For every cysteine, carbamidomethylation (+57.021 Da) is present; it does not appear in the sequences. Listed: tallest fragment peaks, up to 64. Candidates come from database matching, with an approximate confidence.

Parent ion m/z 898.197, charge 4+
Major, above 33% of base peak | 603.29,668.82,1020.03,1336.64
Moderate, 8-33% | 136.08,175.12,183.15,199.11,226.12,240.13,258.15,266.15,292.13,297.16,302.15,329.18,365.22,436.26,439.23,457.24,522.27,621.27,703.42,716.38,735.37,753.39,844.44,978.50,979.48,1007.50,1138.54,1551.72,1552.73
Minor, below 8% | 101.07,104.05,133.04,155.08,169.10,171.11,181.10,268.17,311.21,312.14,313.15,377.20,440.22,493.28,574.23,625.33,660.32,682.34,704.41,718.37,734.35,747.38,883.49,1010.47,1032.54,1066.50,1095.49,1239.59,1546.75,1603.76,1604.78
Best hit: GSIAQPAGAPQPQSTCPPAVAGPLPTMYQIPEMAR [99%]
Modified residues: only the fixed ones
Elemental formula: C156H249N43O48S3
Intensity explained: 86%
Neutral mass: 3588.759 Da
Order not shown by the fragments: G1-I3, P6-A7, G8-A9, P10-Q11, P12-C16, P17-L24, P31-E32, M33-A34
Assignments: 101.07 [immonium Q], 104.05 [immonium M], 133.04 [immonium C(cam)], 136.08 [immonium Y], 155.08 [int(GP)], 169.10 [int(PA)], 171.11 [int(AV)], 175.12 [y1], 181.10 [int(PT-H2O)], 199.11 [int(PT)], 226.12 [int(QP)], 240.13 [b3-H2O], 258.15 [b3], 266.15 [int(PPA)], 268.17 [int(PAV)], 292.13 [int(YQ)], 297.16 [int(AQP)], 302.15 [y5 2+], 313.15 [int(PQS)], 329.18 [b4], 365.22 [int(PPAV)], 377.20 [y3], 436.26 [int(PPAVA)], 439.23 [b5-H2O], 440.22 [b5-NH3], 457.24 [b5], 493.28 [int(PPAVAG)], 522.27 [int(PAGAPQ)], 574.23 [int(PQSTC)], 603.29 [y5], 621.27 [int(PTMYQ)], 625.33 [b7], 660.32 [y11-NH3 2+], 668.82 [y11 2+], 716.38 [y6], 734.35 [int(PTMYQI)], 735.37 [b9-H2O], 753.39 [b9], 844.44 [y7], 978.50 [b11], 1007.50 [y8], 1020.03 [y19 2+], 1138.54 [y9], 1239.59 [y10], 1336.64 [y11], 1551.72 [b16], 1552.73 [b16 M+1]

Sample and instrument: The analysed material came from Homo sapiens. Conditions of this sample: strain: HEK293T; medium: DMEM with 10% fetal calf serum and 2 mM glutamine; method: Q Exactive, HCD, label-free. The digestion used trypsin. Fragmentation by HCD.